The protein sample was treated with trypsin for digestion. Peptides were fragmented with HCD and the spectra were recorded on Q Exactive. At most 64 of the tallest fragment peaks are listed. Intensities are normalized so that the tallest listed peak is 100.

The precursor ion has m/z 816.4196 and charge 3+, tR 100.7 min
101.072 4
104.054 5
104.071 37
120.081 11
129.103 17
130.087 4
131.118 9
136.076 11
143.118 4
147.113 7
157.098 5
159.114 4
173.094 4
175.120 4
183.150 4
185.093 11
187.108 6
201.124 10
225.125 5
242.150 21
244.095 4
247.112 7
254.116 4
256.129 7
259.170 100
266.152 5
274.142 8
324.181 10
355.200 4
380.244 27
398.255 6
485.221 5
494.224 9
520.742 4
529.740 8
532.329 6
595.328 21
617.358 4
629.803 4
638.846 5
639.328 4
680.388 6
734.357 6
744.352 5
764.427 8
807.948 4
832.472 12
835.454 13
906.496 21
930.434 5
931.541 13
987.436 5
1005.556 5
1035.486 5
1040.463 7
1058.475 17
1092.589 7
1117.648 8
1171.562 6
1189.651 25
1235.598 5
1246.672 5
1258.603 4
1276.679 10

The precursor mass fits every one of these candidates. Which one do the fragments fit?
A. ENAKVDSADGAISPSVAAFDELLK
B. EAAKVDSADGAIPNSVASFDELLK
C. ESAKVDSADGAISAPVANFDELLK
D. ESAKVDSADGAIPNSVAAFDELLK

Option A, ENAKVDSADGAISPSVAAFDELLK. Matches among the b and y ions: 21 for A, 3 for B, 3 for C and 7 for D.

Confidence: probable, 90%
Assignments: y(1) at 147.113, y(5) at 617.358, y(6) at 764.427, y(7) at 835.454, y(8) at 906.496, y(9) at 1005.556, y(10) at 1092.589, y(11) at 1189.651, y(11)^2 at 595.328, y(12) at 1276.679, y(12)^2 at 638.846, b(2) at 244.095, b(7) at 744.352, b(9) at 930.434, b(10) at 987.436, b(10)^2 at 494.224, b(11) at 1058.475, b(11)^2 at 529.740, b(12) at 1171.562, b(13) at 1258.603, b(13)^2 at 629.803, y(1)-18 at 129.103, y(1)-17 at 130.087, b(10)-18^2 at 485.221, b(11)-18 at 1040.463, b(11)-18^2 at 520.742, int. GAI at 242.150, int. PSVA at 355.200, imm F at 120.081